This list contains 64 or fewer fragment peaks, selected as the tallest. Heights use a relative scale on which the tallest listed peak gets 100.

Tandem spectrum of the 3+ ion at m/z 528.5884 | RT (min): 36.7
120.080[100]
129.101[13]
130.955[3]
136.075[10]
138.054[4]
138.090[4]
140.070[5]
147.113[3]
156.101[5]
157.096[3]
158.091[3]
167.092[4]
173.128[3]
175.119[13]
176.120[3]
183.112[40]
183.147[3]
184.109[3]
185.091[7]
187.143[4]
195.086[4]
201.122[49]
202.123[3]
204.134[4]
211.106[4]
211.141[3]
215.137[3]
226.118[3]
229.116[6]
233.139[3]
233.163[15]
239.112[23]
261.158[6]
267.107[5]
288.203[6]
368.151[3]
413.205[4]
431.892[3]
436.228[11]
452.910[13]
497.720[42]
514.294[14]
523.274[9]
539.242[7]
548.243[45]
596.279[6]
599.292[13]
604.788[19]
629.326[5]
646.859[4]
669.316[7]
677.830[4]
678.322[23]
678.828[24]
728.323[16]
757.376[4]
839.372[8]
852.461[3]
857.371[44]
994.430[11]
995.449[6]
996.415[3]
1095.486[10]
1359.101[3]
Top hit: EVFLTHEEYFNR
Probability: 0.99
Calculated monoisotopic mass: 1582.7416 Da
Error: +1.1 ppm
Matched intensity: 72%
Backbone bonds with an ion: 9 of 11
Taxon: Caenorhabditis elegans
Neutral mass: 1582.743 Da
Residues whose order the peaks leave open: E1-V2, F10-N11
Explained peaks:
120.080[100] <F immonium>
129.101[13] <?>
130.955[3] <?>
136.075[10] <Y immonium>
138.054[4] <?>
138.090[4] <?>
140.070[5] <?>
147.113[3] <?>
156.101[5] <?>
157.096[3] <?>
158.091[3] <y1-NH3>
167.092[4] <?>
173.128[3] <?>
175.119[13] <y1>
176.120[3] <y1 isotope>
183.112[40] <?>
183.147[3] <?>
184.109[3] <?>
185.091[7] <?>
187.143[4] <int. LT-CO>
195.086[4] <?>
201.122[49] <a2>
202.123[3] <?>
204.134[4] <?>
211.106[4] <b2-H2O>
211.141[3] <?>
215.137[3] <int. LT>
226.118[3] <?>
229.116[6] <b2>
233.139[3] <?>
233.163[15] <int. FL-CO>
239.112[23] <int. TH>
261.158[6] <int. FL>
267.107[5] <int. HE>
288.203[6] <?>
368.151[3] <?>
413.205[4] <?>
431.892[3] <?>
436.228[11] <y3>
452.910[13] <?>
497.720[42] <y7++>
514.294[14] <?>
523.274[9] <?>
539.242[7] <y8-H2O++>
548.243[45] <y8++>
596.279[6] <y9-NH3++>
599.292[13] <y4>
604.788[19] <y9++>
629.326[5] <?>
646.859[4] <?>
669.316[7] <y10-H2O++>
677.830[4] <?>
678.322[23] <y10++>
678.828[24] <y10++ isotope>
728.323[16] <y5>
757.376[4] <?>
839.372[8] <y6-H2O>
852.461[3] <?>
857.371[44] <y6>
994.430[11] <y7>
995.449[6] <?>
996.415[3] <?>
1095.486[10] <y8>
1359.101[3] <?>

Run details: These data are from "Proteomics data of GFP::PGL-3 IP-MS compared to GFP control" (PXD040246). The sample under study is from Caenorhabditis elegans. Experimental condition: material: embryos; treatment: heat stress (26 °C); extract: GFP-Trap immunoprecipitation. The digestion used trypsin. The instrument in this experiment was Orbitrap Exploris 480; ions were fragmented by HCD.